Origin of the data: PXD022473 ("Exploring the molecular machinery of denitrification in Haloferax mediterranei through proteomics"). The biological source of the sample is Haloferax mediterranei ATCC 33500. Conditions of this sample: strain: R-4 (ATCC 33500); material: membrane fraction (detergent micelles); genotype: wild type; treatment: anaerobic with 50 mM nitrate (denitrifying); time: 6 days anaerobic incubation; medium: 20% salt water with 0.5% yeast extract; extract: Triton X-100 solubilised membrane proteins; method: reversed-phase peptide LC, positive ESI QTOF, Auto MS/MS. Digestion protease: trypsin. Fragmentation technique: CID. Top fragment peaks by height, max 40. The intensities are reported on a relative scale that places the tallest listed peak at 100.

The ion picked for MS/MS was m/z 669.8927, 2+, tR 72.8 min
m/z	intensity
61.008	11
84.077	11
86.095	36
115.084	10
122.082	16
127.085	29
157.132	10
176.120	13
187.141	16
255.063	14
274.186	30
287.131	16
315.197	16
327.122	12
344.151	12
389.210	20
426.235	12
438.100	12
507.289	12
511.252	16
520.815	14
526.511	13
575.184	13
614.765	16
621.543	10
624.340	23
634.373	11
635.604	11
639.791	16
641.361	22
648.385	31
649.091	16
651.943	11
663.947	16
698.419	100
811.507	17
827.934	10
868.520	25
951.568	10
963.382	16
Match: AIDK[+43.0058]GLPLVDVR
Reliability: 0.35
Observed mass: 1337.771 Da
Assignments: 86.095: imm. L/I | 157.132: a2 | 274.186: y2 | 389.210: y3 | 511.252: b5-17 | 624.340: b6-17 | 634.373: y11(2+) | 641.361: b6 | 698.419: y6 | 811.507: y7 | 868.520: y8